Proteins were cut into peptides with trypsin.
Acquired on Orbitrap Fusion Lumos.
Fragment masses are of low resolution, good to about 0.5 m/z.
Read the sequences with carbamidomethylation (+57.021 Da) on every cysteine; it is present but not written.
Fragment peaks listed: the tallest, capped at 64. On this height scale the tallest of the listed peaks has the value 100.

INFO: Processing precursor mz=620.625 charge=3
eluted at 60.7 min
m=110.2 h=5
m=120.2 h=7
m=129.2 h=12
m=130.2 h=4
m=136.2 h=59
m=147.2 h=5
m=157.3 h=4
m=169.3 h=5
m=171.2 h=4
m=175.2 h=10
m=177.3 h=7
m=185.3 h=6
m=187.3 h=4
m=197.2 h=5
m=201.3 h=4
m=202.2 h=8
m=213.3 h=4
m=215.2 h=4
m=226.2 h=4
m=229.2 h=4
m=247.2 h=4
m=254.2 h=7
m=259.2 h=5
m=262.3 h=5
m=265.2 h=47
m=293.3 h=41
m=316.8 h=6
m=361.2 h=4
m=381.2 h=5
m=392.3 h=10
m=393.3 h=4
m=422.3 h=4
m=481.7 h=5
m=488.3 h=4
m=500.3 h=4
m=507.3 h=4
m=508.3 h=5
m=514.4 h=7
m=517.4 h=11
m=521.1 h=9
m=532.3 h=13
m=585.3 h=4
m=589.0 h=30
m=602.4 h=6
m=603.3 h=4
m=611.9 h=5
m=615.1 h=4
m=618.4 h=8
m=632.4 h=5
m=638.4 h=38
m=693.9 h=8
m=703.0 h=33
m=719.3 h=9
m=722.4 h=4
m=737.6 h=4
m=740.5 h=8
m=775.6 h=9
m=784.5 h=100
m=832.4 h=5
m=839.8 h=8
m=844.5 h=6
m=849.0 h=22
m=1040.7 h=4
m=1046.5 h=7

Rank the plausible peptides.
YEYEVITTNDDRWR, 99%

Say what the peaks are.
136.2 is imm Y, 175.2 is y1, 265.2 is a2, 293.3 is b2, 361.2 is y2, 517.4 is y3, 532.3 is y8++, 585.3 is b4, 589.0 is y9++, 632.4 is y4, 638.4 is y10++, 703.0 is y11++, 775.6 is y12-H2O++, 784.5 is y12++, 839.8 is y13-H2O++, 849.0 is y13++

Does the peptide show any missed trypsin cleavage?
Cleavage did not occur after R12; the total is 1.

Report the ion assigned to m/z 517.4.
That's y3 at m/z 517.4, in other words the last 3 residues (RWR), charge 1+.